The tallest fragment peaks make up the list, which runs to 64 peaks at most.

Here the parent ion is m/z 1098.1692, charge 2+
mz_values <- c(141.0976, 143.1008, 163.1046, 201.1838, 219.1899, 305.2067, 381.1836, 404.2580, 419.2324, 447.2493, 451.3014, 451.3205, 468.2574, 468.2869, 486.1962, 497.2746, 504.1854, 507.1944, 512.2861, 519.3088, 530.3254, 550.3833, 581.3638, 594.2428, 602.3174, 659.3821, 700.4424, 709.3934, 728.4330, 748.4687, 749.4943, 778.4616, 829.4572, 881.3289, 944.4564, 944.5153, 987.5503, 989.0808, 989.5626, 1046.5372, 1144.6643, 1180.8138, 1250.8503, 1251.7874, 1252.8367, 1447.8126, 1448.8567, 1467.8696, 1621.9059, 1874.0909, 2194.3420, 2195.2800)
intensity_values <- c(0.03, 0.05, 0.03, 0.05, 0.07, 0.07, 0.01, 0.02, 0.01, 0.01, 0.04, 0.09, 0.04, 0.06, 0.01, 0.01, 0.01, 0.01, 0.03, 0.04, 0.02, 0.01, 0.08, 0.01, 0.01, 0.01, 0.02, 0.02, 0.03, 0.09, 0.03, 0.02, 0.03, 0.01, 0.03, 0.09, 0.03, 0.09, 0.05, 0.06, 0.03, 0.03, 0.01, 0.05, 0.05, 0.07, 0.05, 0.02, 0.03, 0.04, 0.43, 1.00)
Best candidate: (+304.21)-YLFTDAK(+304.21)PTVK(+304.21)
Assignment confidence: 90%
Could also be: -
Elemental formula: C82[13C]21H167N22[15N]3O26; Calculated monoisotopic mass: 2194.3130 Da; Precursor mass error: +5.0 ppm; Intensity explained: 15%; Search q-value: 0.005; Order not shown by the fragments: T4-D5, P8-T9
Assignments: 451.3205 y1 | 468.2869 b1 | 550.3833 y2 | 581.3638 b2 | 700.4424 a3 | 728.4330 b3 | 944.5153 b5 | 1180.8138 y5 | 1447.8126 b7

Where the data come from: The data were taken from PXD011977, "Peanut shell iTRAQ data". Origin (species): Arachis hypogaea. Experimental condition: run type: fraction series; material: shell; extract: high-pH reversed-phase peptide fraction; itraq channels: mixed treatment conditions. The peptides result from digestion with trypsin. Spectra were acquired on TripleTOF 5600.